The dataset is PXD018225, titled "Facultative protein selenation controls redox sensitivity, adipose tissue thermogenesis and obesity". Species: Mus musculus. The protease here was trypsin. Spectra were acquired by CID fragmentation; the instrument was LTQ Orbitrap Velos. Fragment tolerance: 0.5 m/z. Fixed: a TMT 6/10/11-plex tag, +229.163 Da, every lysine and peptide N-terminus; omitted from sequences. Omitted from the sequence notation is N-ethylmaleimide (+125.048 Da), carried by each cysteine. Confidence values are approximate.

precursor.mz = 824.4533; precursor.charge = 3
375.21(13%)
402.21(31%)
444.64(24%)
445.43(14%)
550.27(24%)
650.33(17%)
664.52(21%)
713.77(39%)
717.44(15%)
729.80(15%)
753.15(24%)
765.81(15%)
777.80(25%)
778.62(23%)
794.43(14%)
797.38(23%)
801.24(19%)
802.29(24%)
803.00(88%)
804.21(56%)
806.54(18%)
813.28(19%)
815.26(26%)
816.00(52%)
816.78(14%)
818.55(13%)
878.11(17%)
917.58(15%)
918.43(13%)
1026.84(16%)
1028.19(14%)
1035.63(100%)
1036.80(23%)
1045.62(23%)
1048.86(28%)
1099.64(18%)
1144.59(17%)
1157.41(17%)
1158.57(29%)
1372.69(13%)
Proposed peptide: GN(deam)KEPNPMVQLSVQDVTR
Conf.: high
Next best: GNKEPN(deam)PMVQLSVQDVTR (very low)
PTMs: deamidation on N2
Elemental formula: C100[13C]8H181N27[15N]2O34S
Theoretical neutral mass: 2470.3256 Da
Precursor mass error: +5.1 ppm
Bonds covered: 8 of 17
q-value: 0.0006
Organism: Mus musculus
Measured neutral mass: 2470.338 Da
Assigned peaks for the leading candidate: 375.21 (y3), 402.21 (b2), 444.64 (b4 2+), 550.27 (b6 2+), 664.52 (b8 2+), 713.77 (b9 2+), 717.44 (y6), 777.80 (b10 2+), 818.55 (precursor-H2O 3+), 878.11 (b12 2+), 917.58 (y8), 1035.63 (y16 2+), 1045.62 (y9), 1048.86 (b15 2+), 1099.64 (b6), 1144.59 (y10), 1372.69 (y12)